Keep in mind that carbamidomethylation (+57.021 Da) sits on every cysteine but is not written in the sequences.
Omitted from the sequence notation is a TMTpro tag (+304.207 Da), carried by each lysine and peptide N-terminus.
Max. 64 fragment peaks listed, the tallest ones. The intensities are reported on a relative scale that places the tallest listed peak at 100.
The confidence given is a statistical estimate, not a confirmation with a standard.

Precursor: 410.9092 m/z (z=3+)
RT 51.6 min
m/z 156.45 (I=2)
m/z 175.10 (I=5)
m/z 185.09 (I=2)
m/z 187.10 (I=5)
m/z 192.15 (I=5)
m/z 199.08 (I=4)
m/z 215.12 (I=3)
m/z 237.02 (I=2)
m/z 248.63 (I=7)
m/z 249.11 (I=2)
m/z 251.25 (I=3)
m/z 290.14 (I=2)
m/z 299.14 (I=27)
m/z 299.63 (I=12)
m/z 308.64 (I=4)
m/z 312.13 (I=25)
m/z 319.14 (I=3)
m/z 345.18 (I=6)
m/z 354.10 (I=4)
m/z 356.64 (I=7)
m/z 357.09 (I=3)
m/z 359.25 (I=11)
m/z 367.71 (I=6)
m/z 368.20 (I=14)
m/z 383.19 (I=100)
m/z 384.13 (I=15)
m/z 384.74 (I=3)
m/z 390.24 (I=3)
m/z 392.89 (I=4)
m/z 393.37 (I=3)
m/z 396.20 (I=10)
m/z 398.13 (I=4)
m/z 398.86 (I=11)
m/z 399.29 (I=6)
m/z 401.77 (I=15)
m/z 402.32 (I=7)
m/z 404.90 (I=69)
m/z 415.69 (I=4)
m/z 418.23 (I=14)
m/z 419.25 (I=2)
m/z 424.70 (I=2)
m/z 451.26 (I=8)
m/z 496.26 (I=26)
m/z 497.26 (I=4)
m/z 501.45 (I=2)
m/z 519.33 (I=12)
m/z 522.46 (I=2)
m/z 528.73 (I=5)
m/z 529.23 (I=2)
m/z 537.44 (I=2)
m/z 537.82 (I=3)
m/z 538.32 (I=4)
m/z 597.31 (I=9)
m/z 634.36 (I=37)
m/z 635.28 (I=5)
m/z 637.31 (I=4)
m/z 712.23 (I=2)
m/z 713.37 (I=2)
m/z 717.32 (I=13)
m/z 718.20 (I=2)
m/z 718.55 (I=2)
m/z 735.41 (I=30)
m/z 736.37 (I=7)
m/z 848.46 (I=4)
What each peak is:
- y1, 175.10
- y2, 312.13
- y3, 383.19
- y4, 496.26
- y4++, 248.63
- y5, 597.31
- y5++, 299.14
- y6++, 356.64
- b1, 418.23
- b2, 519.33
- b3, 634.36
- b4, 735.41
- b4++, 368.20
- b5, 848.46
- b4-H2O, 717.32
- b4-H2O++, 359.25
- b6-H2O++, 451.26
- a1, 390.24
- p-H2O+++, 404.90
- y3 iso1, 384.13
- b1 iso1, 419.25
- y4 iso1, 497.26
- b3 iso1, 635.28
- b4-H2O iso1, 718.20
- b4 iso1, 736.37
Proposed sequence: LTDTLAHR - 0.99
Modified residues: only the fixed ones; Precursor error: +0.4 ppm; Bond coverage: 7 of 7; Protein: asparagine synthase (glutamine-hydrolyzing) (KY5_0162c, A0A291Q0G2); Position in protein: 20-27; Precursor neutral mass: 1229.706 Da; Order not shown by the fragments: none

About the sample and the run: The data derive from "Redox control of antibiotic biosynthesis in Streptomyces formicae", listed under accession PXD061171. The biological material was derived from Streptomyces formicae. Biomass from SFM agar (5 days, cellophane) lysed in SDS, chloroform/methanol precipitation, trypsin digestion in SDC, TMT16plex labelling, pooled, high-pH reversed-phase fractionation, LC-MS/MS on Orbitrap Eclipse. The sample: material: whole-cell biomass; medium: SFM agar; time: 5 days growth. Proteolysis was carried out with trypsin. Instrument: Orbitrap Eclipse; fragmentation: CID. MS2 resolution: low (0.5 m/z tolerance).